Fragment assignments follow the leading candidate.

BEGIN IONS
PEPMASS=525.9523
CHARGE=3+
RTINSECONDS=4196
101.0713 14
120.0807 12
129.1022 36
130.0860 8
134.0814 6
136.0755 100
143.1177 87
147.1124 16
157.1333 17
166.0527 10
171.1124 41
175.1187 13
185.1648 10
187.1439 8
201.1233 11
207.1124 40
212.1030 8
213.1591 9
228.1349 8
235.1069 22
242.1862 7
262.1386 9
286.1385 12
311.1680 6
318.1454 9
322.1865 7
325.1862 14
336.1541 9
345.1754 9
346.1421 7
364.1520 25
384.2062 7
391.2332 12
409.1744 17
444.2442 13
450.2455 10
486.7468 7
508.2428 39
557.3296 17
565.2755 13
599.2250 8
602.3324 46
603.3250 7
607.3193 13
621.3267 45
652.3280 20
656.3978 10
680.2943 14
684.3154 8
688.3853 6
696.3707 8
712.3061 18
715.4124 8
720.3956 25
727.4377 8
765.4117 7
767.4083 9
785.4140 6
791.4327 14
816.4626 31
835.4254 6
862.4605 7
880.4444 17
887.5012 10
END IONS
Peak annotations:
101.0713: immonium Q
129.1022: y1-H2O
130.0860: y1-NH3
143.1177: a2
147.1124: y1
171.1124: b2
228.1349: internal GLG
262.1386: y2
311.1680: y5^2+
345.1754: y3-CH4SO
409.1744: y3
444.2442: y4-CH4SO
508.2428: y4
557.3296: y5-CH4SO
621.3267: y5
656.3978: y6-CH4SO
696.3707: b8-H2O
720.3956: y6
727.4377: y7-CH4SO
767.4083: b9-H2O
785.4140: b9
791.4327: y7
Interpretation: AVQSGLGTAAVIVM(ox)DK, firm
Modified residues: oxidation on M14
Theoretical neutral mass: 1574.8338 Da
Explained intensity: 42%
Bond coverage: 8 of 15
Likely also present: GLDISSSPFK, charge 2, m/z 525.78; its peaks: b3 286.1385, y3 391.2332, y6 652.3280, y7 765.4117, y8 880.4444

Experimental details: The sample was prepared from Marchantia polymorpha. Sample details: run type: fraction series; material: thallus with rhizoids; pooled conditions: Tak-1, Tak-2, Mpfer-1, Mpmri-1; extract: strong cation exchange fractionation; fraction: SCX fraction 5. Enzyme: trypsin. Note that the data were acquired on Q Exactive Plus with HCD fragmentation.